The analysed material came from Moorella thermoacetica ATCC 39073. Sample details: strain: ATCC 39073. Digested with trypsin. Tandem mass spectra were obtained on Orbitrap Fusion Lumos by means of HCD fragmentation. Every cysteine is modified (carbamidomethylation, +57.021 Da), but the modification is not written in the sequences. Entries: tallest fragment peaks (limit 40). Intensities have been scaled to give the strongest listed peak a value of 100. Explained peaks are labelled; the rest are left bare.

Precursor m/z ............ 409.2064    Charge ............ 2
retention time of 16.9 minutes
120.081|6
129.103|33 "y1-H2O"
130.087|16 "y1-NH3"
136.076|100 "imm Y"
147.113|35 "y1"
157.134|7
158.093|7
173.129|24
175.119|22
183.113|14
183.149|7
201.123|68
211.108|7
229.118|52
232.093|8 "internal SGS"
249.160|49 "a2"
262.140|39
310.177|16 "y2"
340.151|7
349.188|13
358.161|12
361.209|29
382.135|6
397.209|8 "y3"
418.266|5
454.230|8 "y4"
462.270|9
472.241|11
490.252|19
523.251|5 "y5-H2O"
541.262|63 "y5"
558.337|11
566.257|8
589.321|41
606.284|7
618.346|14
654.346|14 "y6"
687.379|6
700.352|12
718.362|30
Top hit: YISGSYK
Reliability: probable
Chemical formula: C38H56N8O12; Error: -4.3 ppm; Explained intensity: 42%; Residues the ladder does not order: none
Likely co-fragmented peptide: VEVEVDK (2+, m/z 409.22): b2 229.118, y2 262.140, y3 361.209, y4 490.252, y5 589.321, y6 718.362